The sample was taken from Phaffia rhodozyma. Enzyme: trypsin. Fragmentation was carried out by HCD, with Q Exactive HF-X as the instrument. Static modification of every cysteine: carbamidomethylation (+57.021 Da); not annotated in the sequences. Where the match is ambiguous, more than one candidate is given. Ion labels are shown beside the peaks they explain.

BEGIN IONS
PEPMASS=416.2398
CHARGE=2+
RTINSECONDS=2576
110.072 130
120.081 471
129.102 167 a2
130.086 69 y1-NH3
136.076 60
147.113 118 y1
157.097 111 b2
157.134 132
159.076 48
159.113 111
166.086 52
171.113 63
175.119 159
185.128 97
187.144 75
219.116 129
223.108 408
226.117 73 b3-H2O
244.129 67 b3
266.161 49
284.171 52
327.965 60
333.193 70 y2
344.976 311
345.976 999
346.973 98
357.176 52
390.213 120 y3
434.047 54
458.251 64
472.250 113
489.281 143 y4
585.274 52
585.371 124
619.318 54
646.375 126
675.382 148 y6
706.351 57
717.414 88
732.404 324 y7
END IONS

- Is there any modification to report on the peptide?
  No.

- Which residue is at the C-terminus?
  Lysine, written K.

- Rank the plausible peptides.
  VGSVVGWK [99%]

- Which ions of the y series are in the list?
  y1, y2, y3, y4, y6 and y7.

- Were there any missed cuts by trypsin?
  Count: 0.

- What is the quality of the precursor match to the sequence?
  The mass error is 0.0 ppm, as the calculated m/z is 416.2398.

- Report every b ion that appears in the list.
  b2 and b3.